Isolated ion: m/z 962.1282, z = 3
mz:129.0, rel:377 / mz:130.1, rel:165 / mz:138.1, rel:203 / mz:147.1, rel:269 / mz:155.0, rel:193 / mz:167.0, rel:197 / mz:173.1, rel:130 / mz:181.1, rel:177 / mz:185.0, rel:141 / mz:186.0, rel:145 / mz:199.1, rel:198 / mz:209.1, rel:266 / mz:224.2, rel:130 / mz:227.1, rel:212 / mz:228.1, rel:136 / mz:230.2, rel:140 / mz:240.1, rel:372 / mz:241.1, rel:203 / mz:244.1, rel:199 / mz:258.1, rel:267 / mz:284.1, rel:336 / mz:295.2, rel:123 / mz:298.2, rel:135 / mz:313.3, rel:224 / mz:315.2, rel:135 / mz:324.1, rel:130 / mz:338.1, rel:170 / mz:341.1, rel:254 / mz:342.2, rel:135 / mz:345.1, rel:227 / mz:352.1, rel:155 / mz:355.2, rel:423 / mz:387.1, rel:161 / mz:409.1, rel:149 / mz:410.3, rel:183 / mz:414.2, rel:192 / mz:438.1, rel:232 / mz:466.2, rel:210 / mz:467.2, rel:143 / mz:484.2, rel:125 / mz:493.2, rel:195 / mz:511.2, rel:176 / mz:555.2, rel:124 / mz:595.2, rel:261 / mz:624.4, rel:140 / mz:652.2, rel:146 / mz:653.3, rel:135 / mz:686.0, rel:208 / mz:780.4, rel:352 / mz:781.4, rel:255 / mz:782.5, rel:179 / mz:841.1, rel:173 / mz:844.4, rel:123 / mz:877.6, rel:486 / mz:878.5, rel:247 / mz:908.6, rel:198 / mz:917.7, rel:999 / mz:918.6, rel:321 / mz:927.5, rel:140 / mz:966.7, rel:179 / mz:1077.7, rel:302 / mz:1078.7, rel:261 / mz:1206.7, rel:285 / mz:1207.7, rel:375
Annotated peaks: 129.0 y1-H2O, 147.1 y1, 173.1 y3++, 199.1 a2, 209.1 b2-H2O, 227.1 b2, 230.2 y2-H2O, 338.1 b3-H2O, 345.1 y3, 414.2 y4-H3PO4, 466.2 b4-H2O, 484.2 b4, 595.2 b5-H2O, 624.4 y6-H3PO4, 652.2 b6-H2O, 780.4 y7-H3PO4, 877.6 y8-H3PO4, 917.7 y18-H3PO4++ or y17++, 966.7 y18++, 1077.7 y10-H3PO4, 1078.7 y10-H3PO4 isotope, 1206.7 y11-H3PO4
Call: EPEQEGPSVPGEGSTVESLPRPLS[Phospho]PTK
Match confidence: very strong, 98%
PTMs: phosphorylation on S24 | Chemical formula: C120H195N32O48P | Monoisotopic mass: 2883.3539 Da | Cleavages seen: 5 of 26 | Source protein: Apoptosis-stimulating of p53 protein 1 (Ppp1r13b, Q62415) | Location: 646-672 | Precursor neutral mass: 2883.363 Da

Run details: Species sampled: Mus musculus. The mass spectrometer used for acquisition was Orbitrap Fusion Lumos. Fragments were measured at unit resolution, so match them within 0.5 m/z.